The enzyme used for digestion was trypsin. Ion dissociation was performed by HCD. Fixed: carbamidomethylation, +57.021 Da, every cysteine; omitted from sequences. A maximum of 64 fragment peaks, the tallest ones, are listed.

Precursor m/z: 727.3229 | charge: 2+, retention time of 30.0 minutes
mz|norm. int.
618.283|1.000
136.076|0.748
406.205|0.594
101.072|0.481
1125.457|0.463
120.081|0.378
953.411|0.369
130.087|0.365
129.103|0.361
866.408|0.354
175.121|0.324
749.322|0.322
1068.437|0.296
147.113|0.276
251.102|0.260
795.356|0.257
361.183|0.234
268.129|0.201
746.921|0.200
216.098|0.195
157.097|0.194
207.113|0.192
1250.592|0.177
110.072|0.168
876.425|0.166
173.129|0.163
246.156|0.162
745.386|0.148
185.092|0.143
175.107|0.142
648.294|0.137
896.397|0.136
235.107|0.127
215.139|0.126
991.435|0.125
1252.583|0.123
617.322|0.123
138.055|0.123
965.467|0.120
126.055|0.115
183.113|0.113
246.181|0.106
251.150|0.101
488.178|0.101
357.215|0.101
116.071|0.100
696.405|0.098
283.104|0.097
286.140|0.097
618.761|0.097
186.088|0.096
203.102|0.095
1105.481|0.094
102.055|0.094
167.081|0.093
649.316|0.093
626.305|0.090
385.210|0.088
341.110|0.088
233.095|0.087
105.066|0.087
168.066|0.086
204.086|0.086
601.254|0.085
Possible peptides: {"ISQGN(deam)GFMPDGSSR": "99%"}
Formula: C59H92N18O23S | Intensity explained: 37% | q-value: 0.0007
Annotated peaks: Imm-Q (101.072), Imm-F (120.081), a2 (173.129), y1 (175.121), b2-H2O (183.113), y4 (406.205), y6-NH3 (601.254), y6 (618.283), y7 (749.322), y8 (896.397), y9 (953.411), y10 (1068.437), y11 (1125.457)